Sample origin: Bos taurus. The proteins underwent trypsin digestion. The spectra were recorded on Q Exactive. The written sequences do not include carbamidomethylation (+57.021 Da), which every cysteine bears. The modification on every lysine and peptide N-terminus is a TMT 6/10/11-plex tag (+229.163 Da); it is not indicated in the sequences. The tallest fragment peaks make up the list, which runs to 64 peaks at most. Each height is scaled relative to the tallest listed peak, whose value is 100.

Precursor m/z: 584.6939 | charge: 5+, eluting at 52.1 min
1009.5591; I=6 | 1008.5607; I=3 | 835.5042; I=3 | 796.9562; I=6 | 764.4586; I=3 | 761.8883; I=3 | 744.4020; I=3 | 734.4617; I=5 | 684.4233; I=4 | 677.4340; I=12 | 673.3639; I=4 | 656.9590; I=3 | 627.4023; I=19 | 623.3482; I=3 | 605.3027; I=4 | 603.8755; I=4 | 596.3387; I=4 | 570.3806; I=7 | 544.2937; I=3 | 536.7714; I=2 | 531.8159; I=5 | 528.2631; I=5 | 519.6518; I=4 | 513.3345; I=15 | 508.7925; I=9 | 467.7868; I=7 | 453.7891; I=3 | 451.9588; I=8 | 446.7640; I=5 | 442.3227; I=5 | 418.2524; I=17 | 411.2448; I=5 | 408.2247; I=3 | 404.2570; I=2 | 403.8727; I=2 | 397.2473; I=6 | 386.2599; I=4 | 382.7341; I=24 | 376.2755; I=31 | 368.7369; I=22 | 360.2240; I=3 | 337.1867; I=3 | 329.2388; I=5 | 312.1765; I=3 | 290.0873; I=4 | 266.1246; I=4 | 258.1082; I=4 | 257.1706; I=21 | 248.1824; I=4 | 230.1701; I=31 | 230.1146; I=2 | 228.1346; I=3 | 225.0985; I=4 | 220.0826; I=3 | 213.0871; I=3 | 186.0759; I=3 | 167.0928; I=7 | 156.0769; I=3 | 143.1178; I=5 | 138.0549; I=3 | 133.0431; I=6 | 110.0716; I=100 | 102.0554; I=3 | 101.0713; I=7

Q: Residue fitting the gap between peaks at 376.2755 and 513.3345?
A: Peak-to-peak difference 137.0590; matches histidine (H), residue mass 137.0589.

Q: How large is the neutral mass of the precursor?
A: 2918.433 Da, where the mass equals 5 times (m/z − 1.00728).

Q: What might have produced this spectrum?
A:
1. VLQGHAVQETDDTSHQEAACHK (confident)

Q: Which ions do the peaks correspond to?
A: 110.07 -> imm(H) | 230.17 -> intact tag | 376.28 -> y1 | 382.73 -> b5 2+ | 257.17 -> y2 2+ | 627.40 -> b4 | 418.25 -> b6 2+ | 513.33 -> y2 | 101.07 -> imm(Q) | 570.38 -> b3 | 467.79 -> b7 2+ | 133.04 -> imm(C(cam)) | 531.82 -> b8 2+ | 528.26 -> y7-NH3 2+ | 329.24 -> b1 | 442.32 -> b2 | 673.36 -> y3 | 266.12 -> internal-HQ | 596.34 -> b9 2+ | 605.30 -> y8 2+ | 258.11 -> internal-QE | 225.10 -> internal-SH | 228.13 -> internal-VQ | 337.19 -> y3 2+ | 744.40 -> y4 | 408.22 -> y5 2+ | 761.89 -> b12 2+ | 102.06 -> imm(E) | 764.46 -> b5 | 835.50 -> b6 | 536.77 -> y7 2+ | 230.11 -> internal-QE-CO | 403.87 -> y8 3+